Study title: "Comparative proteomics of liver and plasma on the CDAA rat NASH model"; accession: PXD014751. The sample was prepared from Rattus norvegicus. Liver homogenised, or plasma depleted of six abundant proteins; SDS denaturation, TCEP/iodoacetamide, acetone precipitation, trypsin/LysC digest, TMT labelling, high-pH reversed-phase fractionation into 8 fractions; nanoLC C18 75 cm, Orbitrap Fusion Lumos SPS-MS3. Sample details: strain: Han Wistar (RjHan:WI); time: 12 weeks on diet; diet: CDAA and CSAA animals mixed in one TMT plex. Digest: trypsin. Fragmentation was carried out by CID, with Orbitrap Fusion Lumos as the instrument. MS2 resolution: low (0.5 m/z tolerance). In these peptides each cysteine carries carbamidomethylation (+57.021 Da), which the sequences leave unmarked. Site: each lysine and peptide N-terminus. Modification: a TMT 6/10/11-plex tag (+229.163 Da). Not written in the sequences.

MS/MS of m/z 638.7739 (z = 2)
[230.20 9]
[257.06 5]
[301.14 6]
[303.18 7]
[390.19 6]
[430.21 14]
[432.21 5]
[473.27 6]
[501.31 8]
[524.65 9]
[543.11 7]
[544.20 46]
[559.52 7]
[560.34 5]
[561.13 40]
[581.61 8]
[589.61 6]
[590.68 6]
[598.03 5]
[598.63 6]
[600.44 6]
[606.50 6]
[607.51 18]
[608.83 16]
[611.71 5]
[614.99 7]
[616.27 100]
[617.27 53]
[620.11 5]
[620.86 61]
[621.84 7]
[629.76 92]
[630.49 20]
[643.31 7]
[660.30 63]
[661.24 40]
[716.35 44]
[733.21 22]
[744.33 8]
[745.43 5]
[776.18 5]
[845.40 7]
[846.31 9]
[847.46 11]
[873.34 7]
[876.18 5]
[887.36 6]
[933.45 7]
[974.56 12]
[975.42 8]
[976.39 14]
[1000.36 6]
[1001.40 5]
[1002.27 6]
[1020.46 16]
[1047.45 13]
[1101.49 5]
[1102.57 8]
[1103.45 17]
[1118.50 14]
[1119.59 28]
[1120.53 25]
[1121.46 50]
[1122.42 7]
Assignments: 257.06 [y2 +TH], 561.13 [y5 +CGS], 733.21 [y7 +GD], 976.39 [y10 +AGD], 301.14 [b1 +A], 544.20 [b4 +AGD], 716.35 [b6 +GD], 933.45 [b8 +CG], 1020.46 [b9 +S], 1121.46 [b10 +T], 543.11 [y5-H2O], 887.36 [y9-H2O], 1103.45 [b10-H2O], 629.76 [precursor-H2O^2], 1122.42 [b10 isotope]
Interpretation: AAGDGDCGSTH, 0.99
PTMs: only the fixed ones
Cleavage: one end was not made by the enzyme
Residues whose order the peaks leave open: A2-D4, G5-D6, C7-G8